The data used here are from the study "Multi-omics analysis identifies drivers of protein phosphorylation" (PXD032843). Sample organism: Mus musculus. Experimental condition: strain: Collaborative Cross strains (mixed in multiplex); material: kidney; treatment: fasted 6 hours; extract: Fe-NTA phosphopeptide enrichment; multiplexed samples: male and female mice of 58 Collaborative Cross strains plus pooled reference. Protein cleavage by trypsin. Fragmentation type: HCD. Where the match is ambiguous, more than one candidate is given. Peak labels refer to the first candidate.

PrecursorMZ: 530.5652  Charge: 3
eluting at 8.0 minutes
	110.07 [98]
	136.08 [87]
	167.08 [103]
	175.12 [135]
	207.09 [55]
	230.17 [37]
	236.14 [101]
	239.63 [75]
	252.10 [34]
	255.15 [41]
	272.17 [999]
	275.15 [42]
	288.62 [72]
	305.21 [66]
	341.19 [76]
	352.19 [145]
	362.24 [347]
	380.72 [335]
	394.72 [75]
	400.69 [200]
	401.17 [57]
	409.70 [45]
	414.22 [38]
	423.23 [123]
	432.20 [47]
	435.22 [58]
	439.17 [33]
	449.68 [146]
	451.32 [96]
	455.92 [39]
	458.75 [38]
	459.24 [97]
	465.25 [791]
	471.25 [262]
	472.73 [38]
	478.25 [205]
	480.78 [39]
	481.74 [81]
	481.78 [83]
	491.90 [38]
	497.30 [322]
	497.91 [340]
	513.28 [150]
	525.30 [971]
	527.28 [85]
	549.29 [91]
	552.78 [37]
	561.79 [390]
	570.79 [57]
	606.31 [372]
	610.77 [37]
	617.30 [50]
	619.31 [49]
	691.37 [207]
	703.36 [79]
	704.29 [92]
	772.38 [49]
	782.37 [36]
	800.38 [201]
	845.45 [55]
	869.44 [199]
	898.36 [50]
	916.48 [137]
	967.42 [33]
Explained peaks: y1+ +R 175.12; y2+ +P 272.17; y3+ +S[Phospho] 439.17; y4++ +H 288.62; y6+ +GA 704.29; y7++ +P 401.17; b1+ +[TMTpro]-G 362.24; b2+ +Y 525.30; y2-NH3+ 255.15; y3-H3PO4+ 341.19; y4-H3PO4+ 478.25; y4-H3PO4++ 239.63; y5-H3PO4+ 549.29; y5-H3PO4++ 275.15; y6-H3PO4+ 606.31; y7-H3PO4+ 703.36; y7-H3PO4++ 352.19; y9-H3PO4+ 967.42; b4-H3PO4+ 691.37; b6-H3PO4+ 845.45; b7-H3PO4+ 916.48; b8-H3PO4++ 527.28; b9-H3PO4++ 610.77; a2+ 497.30; p-H3PO4+++ 497.91; H immonium 110.07; Y immonium 136.08; intact tag 305.21
Best match: [TMTpro]-GYPS[Phospho]PGAHS[Phospho]PR
Chance of being right: 0.99
Molecular formula: C57[13C]7H99N17[15N]2O24P2 | Matched intensity: 55% | Bonds covered: 8 of 10 | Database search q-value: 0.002 | Stretches of unproven order: P3-S4, G6-A7